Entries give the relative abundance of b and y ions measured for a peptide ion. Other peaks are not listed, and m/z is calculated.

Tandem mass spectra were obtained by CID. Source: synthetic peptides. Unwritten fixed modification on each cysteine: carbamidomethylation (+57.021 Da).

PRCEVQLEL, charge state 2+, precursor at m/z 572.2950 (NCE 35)
> 254.161 : 2 [b2]
> 261.145 : 6 [y2]
> 272.121 : 1 [b4 2+]
> 374.229 : 6 [y3]
> 385.684 : 7 [b6 2+]
> 414.192 : 2 [b3]
> 442.226 : 20 [b7 2+]
> 502.287 : 7 [y4]
> 506.748 : 100 [b8 2+]
> 523.769 : 2 [y8 2+]
> 543.234 : 6 [b4]
> 601.356 : 1 [y5]
> 642.303 : 11 [b5]
> 770.361 : 14 [b6]
> 883.445 : 30 [b7]
> 890.429 : 1 [y7]
> 1012.488 : 3 [b8]

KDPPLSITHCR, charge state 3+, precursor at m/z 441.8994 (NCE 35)
> 168.078 : 1 [y2 2+]
> 171.095 : 1 [b3 2+]
> 175.119 : 1 [y1]
> 219.621 : 1 [b4 2+]
> 236.608 : 3 [y3 2+]
> 244.129 : 5 [b2]
> 276.163 : 1 [b5 2+]
> 287.132 : 6 [y4 2+]
> 335.150 : 5 [y2]
> 341.182 : 1 [b3]
> 343.674 : 3 [y5 2+]
> 376.221 : 1 [b7 2+]
> 387.190 : 5 [y6 2+]
> 426.745 : 5 [b8 2+]
> 438.235 : 1 [b4]
> 472.209 : 11 [y3]
> 492.258 : 6 [y8 2+]
> 495.274 : 2 [b9 2+]
> 540.785 : 100 [y9 2+]
> 551.319 : 3 [b5]
> 573.256 : 15 [y4]
> 575.290 : 2 [b10 2+]
> 598.298 : 33 [y10 2+]
> 638.351 : 6 [b6]
> 686.340 : 2 [y5]
> 751.435 : 3 [b7]
> 773.372 : 2 [y6]
> 852.483 : 1 [b8]
> 886.456 : 1 [y7]
> 983.509 : 1 [y8]
> 989.541 : 1 [b9]

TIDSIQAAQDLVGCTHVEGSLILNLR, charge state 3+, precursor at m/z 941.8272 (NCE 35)
> 288.203 : 2 [y2]
> 330.166 : 4 [b3]
> 371.253 : 1 [y6 2+]
> 402.246 : 3 [y3]
> 417.198 : 3 [b4]
> 443.279 : 3 [y8 2+]
> 515.330 : 6 [y4]
> 530.282 : 7 [b5]
> 557.335 : 8 [y10 2+]
> 625.864 : 12 [y11 2+]
> 628.414 : 6 [y5]
> 658.341 : 7 [b6]
> 676.388 : 6 [y12 2+]
> 729.378 : 8 [b7]
> 741.498 : 4 [y6]
> 756.404 : 20 [y13 2+]
> 784.914 : 61 [y14 2+]
> 800.415 : 8 [b8]
> 828.530 : 17 [y7]
> 834.448 : 20 [y15 2+]
> 855.909 : 11 [b16 2+]
> 885.552 : 13 [y8]
> 905.444 : 11 [b17 2+]
> 928.473 : 9 [b9]
> 948.504 : 8 [y17 2+]
> 969.965 : 6 [b18 2+]
> 998.476 : 9 [b19 2+]
> 1012.533 : 33 [y18 2+]
> 1014.594 : 10 [y9]
> 1041.992 : 9 [b20 2+]
> 1043.500 : 5 [b10]
> 1048.052 : 58 [y19 2+]
> 1083.570 : 85 [y20 2+]
> 1098.534 : 9 [b21 2+]
> 1113.663 : 9 [y10]
> 1147.600 : 100 [y21 2+]
> 1155.076 : 8 [b22 2+]
> 1156.584 : 5 [b11]
> 1204.142 : 14 [y22 2+]
> 1211.618 : 9 [b23 2+]
> 1247.658 : 21 [y23 2+]
> 1250.722 : 17 [y11]
> 1255.653 : 14 [b12]
> 1268.639 : 13 [b24 2+]
> 1305.171 : 54 [y24 2+]
> 1312.674 : 5 [b13]
> 1325.181 : 7 [b25 2+]
> 1351.769 : 2 [y12]
> 1361.713 : 2 [y25 2+]
> 1472.705 : 4 [b14]
> 1511.800 : 1 [y13]
> 1568.821 : 2 [y14]
> 1573.753 : 1 [b15]
> 1896.001 : 1 [y17]

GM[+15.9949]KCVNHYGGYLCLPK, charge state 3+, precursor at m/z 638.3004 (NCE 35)
> 205.064 : 2 [b2]
> 244.166 : 15 [y2]
> 259.144 : 1 [y4 2+]
> 333.159 : 2 [b3]
> 357.250 : 3 [y3]
> 397.217 : 1 [y6 2+]
> 422.184 : 26 [b7 2+]
> 454.239 : 3 [y8 2+]
> 493.190 : 4 [b4]
> 503.715 : 56 [b8 2+]
> 517.280 : 4 [y4]
> 532.226 : 7 [b9 2+]
> 535.771 : 15 [y9 2+]
> 560.737 : 5 [b10 2+]
> 592.258 : 3 [b5]
> 604.300 : 18 [y10 2+]
> 630.364 : 22 [y5]
> 642.268 : 1 [b11 2+]
> 661.322 : 9 [y11 2+]
> 698.810 : 8 [b12 2+]
> 706.301 : 5 [b6]
> 710.856 : 11 [y12 2+]
> 778.826 : 19 [b13 2+]
> 790.871 : 50 [y13 2+]
> 793.428 : 8 [y6]
> 835.368 : 32 [b14 2+]
> 843.360 : 10 [b7]
> 850.449 : 13 [y7]
> 854.919 : 58 [y14 2+]
> 883.894 : 2 [b15 2+]
> 907.471 : 100 [y8]
> 1006.423 : 1 [b8]
> 1063.445 : 1 [b9]
> 1070.534 : 29 [y9]
> 1120.466 : 1 [b10]
> 1207.593 : 1 [y10]
> 1556.644 : 1 [b13]

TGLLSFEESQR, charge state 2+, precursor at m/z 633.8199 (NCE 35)
> 272.160 : 23 [b3]
> 303.178 : 3 [y2]
> 385.245 : 14 [b4]
> 390.210 : 13 [y3]
> 398.185 : 1 [y6 2+]
> 441.701 : 2 [y7 2+]
> 472.277 : 8 [b5]
> 498.243 : 4 [y8 2+]
> 519.252 : 16 [y4]
> 554.785 : 10 [y9 2+]
> 583.296 : 3 [y10 2+]
> 619.345 : 6 [b6]
> 648.295 : 29 [y5]
> 748.388 : 5 [b7]
> 795.363 : 44 [y6]
> 877.430 : 5 [b8]
> 882.395 : 100 [y7]
> 964.462 : 2 [b9]
> 995.479 : 30 [y8]
> 1092.521 : 3 [b10]
> 1108.563 : 1 [y9]
> 1165.585 : 1 [y10]

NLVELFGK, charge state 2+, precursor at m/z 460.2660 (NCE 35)
> 204.134 : 4 [y2]
> 228.134 : 46 [b2]
> 232.647 : 1 [y4 2+]
> 297.168 : 1 [y5 2+]
> 327.203 : 31 [b3]
> 346.703 : 1 [y6 2+]
> 351.203 : 6 [y3]
> 403.245 : 6 [y7 2+]
> 456.245 : 1 [b4]
> 464.287 : 5 [y4]
> 569.329 : 2 [b5]
> 593.329 : 63 [y5]
> 692.398 : 100 [y6]
> 716.398 : 3 [b6]
> 773.419 : 1 [b7]
> 805.482 : 1 [y7]

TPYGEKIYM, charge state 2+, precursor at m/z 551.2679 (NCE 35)
> 199.108 : 11 [b2]
> 313.122 : 43 [y2]
> 342.175 : 1 [y5 2+]
> 362.171 : 14 [b3]
> 370.686 : 1 [y6 2+]
> 395.211 : 1 [b7 2+]
> 419.193 : 4 [b4]
> 426.206 : 7 [y3]
> 452.218 : 43 [y7 2+]
> 476.742 : 40 [b8 2+]
> 500.744 : 100 [y8 2+]
> 554.301 : 1 [y4]
> 676.330 : 13 [b6]
> 683.343 : 8 [y5]
> 740.365 : 43 [y6]
> 789.414 : 43 [b7]
> 903.428 : 45 [y7]
> 952.477 : 37 [b8]
> 1000.481 : 2 [y8]

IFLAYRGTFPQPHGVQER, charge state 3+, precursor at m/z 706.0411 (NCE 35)
> 216.614 : 1 [y3 2+]
> 261.160 : 10 [b2]
> 266.148 : 1 [y4 2+]
> 304.162 : 2 [y2]
> 363.188 : 6 [y6 2+]
> 374.244 : 6 [b3]
> 411.714 : 21 [y7 2+]
> 432.220 : 32 [y3]
> 445.281 : 4 [b4]
> 475.744 : 4 [y8 2+]
> 524.270 : 18 [y9 2+]
> 531.289 : 8 [y4]
> 535.295 : 5 [b9 2+]
> 583.821 : 11 [b10 2+]
> 588.310 : 33 [y5]
> 608.344 : 4 [b5]
> 647.851 : 9 [b11 2+]
> 648.328 : 9 [y11 2+]
> 725.369 : 15 [y6]
> 754.889 : 5 [y13 2+]
> 764.445 : 11 [b6]
> 764.907 : 11 [b13 2+]
> 793.417 : 10 [b14 2+]
> 821.467 : 4 [b7]
> 822.422 : 100 [y7]
> 842.952 : 7 [b15 2+]
> 871.940 : 46 [y15 2+]
> 906.981 : 5 [b16 2+]
> 922.515 : 14 [b8]
> 950.480 : 8 [y8]
> 971.502 : 11 [b17 2+]
> 1047.533 : 7 [y9]
> 1069.583 : 46 [b9]
> 1166.636 : 1 [b10]
> 1194.601 : 1 [y10]
> 1294.694 : 27 [b11]
> 1295.649 : 21 [y11]
> 1528.806 : 1 [b13]

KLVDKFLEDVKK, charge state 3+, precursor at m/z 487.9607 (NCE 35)
> 147.113 : 4 [y1]
> 171.131 : 1 [b3 2+]
> 242.186 : 3 [b2]
> 245.155 : 1 [y4 2+]
> 275.208 : 2 [y2]
> 309.676 : 1 [y5 2+]
> 341.255 : 3 [b3]
> 366.219 : 5 [y6 2+]
> 366.226 : 5 [b6 2+]
> 374.276 : 12 [y3]
> 422.768 : 5 [b7 2+]
> 439.753 : 11 [y7 2+]
> 456.282 : 6 [b4]
> 487.289 : 1 [b8 2+]
> 489.303 : 1 [y4]
> 503.800 : 10 [y8 2+]
> 544.803 : 19 [b9 2+]
> 561.314 : 6 [y9 2+]
> 584.377 : 6 [b5]
> 594.337 : 6 [b10 2+]
> 610.848 : 40 [y10 2+]
> 618.346 : 11 [y5]
> 658.385 : 29 [b11 2+]
> 667.390 : 100 [y11 2+]
> 731.430 : 7 [y6]
> 731.445 : 7 [b6]
> 844.529 : 1 [b7]
> 878.498 : 3 [y7]
> 973.572 : 1 [b8]
> 1006.593 : 1 [y8]
> 1088.599 : 2 [b9]
> 1121.620 : 1 [y9]
> 1187.667 : 5 [b10]

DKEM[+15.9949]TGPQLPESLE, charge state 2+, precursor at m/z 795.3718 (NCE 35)
> 244.129 : 1 [b2]
> 261.145 : 1 [y2]
> 348.177 : 2 [y3]
> 373.172 : 1 [b3]
> 388.168 : 1 [b7 2+]
> 452.197 : 1 [b8 2+]
> 477.219 : 1 [y4]
> 508.740 : 1 [b9 2+]
> 520.207 : 5 [b4]
> 557.266 : 2 [b10 2+]
> 574.272 : 96 [y5]
> 621.255 : 7 [b5]
> 665.303 : 4 [b12 2+]
> 678.276 : 6 [b6]
> 687.356 : 21 [y6]
> 721.845 : 25 [b13 2+]
> 737.858 : 4 [y13 2+]
> 775.329 : 1 [b7]
> 815.415 : 1 [y7]
> 903.388 : 19 [b8]
> 912.467 : 14 [y8]
> 969.489 : 13 [y9]
> 1016.472 : 100 [b9]
> 1070.536 : 7 [y10]
> 1113.525 : 1 [b10]
> 1217.572 : 2 [y11]
> 1242.567 : 8 [b11]
> 1329.599 : 5 [b12]
> 1346.614 : 4 [y12]
> 1442.683 : 1 [b13]

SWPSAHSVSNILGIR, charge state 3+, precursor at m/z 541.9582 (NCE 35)
> 173.116 : 1 [y3 2+]
> 175.119 : 1 [y1]
> 274.119 : 20 [b2]
> 286.200 : 1 [y5 2+]
> 288.203 : 1 [y2]
> 333.653 : 1 [b6 2+]
> 343.221 : 1 [y6 2+]
> 345.224 : 4 [y3]
> 371.171 : 1 [b3]
> 377.169 : 1 [b7 2+]
> 386.737 : 1 [y7 2+]
> 426.704 : 1 [b8 2+]
> 458.203 : 6 [b4]
> 458.309 : 6 [y4]
> 470.220 : 1 [b9 2+]
> 479.788 : 1 [y9 2+]
> 527.241 : 1 [b10 2+]
> 529.241 : 1 [b5]
> 548.317 : 1 [y10 2+]
> 571.393 : 1 [y5]
> 583.783 : 7 [b11 2+]
> 583.836 : 7 [y11 2+]
> 627.352 : 1 [y12 2+]
> 640.325 : 4 [b12 2+]
> 666.299 : 1 [b6]
> 675.878 : 100 [y13 2+]
> 685.436 : 1 [y6]
> 725.378 : 1 [b14 2+]
> 753.331 : 1 [b7]
> 768.918 : 1 [y14 2+]
> 772.468 : 1 [y7]
> 852.400 : 1 [b8]
> 871.536 : 1 [y8]
> 939.432 : 1 [b9]
> 958.568 : 1 [y9]
> 1053.475 : 1 [b10]
> 1095.627 : 1 [y10]
> 1166.559 : 1 [b11]
> 1166.664 : 1 [y11]

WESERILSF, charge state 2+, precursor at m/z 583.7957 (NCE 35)
> 166.086 : 4 [y1]
> 253.118 : 58 [y2]
> 316.129 : 31 [b2]
> 318.197 : 1 [y5 2+]
> 344.656 : 1 [b5 2+]
> 366.202 : 6 [y3]
> 401.198 : 3 [b6 2+]
> 403.161 : 3 [b3]
> 426.235 : 1 [y7 2+]
> 457.740 : 6 [b7 2+]
> 479.286 : 5 [y4]
> 501.256 : 38 [b8 2+]
> 532.204 : 2 [b4]
> 635.388 : 6 [y5]
> 688.305 : 6 [b5]
> 764.430 : 6 [y6]
> 801.389 : 15 [b6]
> 851.462 : 100 [y7]
> 914.473 : 85 [b7]
> 980.505 : 6 [y8]
> 1001.505 : 12 [b8]